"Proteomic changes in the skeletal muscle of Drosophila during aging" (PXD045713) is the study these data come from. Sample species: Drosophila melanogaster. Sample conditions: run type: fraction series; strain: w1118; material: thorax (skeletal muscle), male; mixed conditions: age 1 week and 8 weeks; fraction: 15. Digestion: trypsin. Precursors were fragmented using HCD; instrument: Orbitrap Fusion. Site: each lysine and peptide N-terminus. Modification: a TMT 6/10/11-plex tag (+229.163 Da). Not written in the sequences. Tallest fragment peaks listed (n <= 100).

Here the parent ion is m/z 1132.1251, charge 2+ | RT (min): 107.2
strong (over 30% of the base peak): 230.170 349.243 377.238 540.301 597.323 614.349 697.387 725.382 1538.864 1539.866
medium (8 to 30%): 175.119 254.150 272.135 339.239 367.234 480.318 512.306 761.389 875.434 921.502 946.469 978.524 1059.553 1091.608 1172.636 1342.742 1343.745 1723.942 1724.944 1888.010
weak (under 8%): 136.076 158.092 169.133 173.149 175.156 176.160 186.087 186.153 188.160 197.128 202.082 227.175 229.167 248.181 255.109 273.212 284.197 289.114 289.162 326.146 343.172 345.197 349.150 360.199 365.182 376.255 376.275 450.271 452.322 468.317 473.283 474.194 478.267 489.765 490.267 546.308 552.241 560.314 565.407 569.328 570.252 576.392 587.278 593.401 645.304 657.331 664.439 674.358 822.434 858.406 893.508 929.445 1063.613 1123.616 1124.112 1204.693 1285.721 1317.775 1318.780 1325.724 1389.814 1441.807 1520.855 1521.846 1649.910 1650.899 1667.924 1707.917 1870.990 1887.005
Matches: {"FYGQPVGIILANSNSLANR": "very strong"}
Modified residues: only the fixed ones
Theoretical neutral mass: 2262.2324 Da
Error: +1.5 ppm
Matched intensity: 87%
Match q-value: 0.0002
Protein: Aldehyde oxidase 1 (AOX1, Q9VF53)
Protein positions: 638-656
Protein's organism: Drosophila melanogaster
Fragment ions: 136.076 immonium Y, 158.092 y1-NH3, 169.133 PV-CO internal, 175.119 y1, 186.087 GQ internal, 197.128 PV internal, 202.082 NS internal, 227.175 II internal, 230.170 whole tag, 254.150 PVG internal, 272.135 y2-NH3, 284.197 GII internal, 289.114 SNS internal, 289.162 y2, 343.172 y3-NH3, 349.150 YGQ internal, 349.243 a1, 360.199 y3, 367.234 PVGI internal, 377.238 b1, 473.283 y4, 480.318 PVGII internal, 512.306 a2, 540.301 b2, 560.314 y5, 569.328 a3, 593.401 PVGIIL internal, 597.323 b3, 657.331 y6-NH3, 674.358 y6, 697.387 a4, 725.382 b4, 761.389 y7, 822.434 b5, 858.406 y8-NH3, 875.434 y8, 893.508 a6, 921.502 b6, 929.445 y9-NH3, 946.469 y9, 978.524 b7, 1059.553 y10, 1063.613 a8, 1091.608 b8, 1123.616 precursor-NH3^2+, 1124.112 precursor-NH3^2+ 13C, 1172.636 y11, 1204.693 b9, 1285.721 y12, 1317.775 b10, 1318.780 b10 13C, 1325.724 y13-NH3, 1342.742 y13, 1343.745 y13 13C, 1441.807 y14, 1520.855 y15-H2O, 1521.846 y15-NH3, 1538.864 y15, 1539.866 y15 13C, 1649.910 y16-NH3, 1650.899 y16-NH3 13C, 1723.942 y17, 1724.944 y17 13C, 1887.005 y18, 1888.010 y18 13C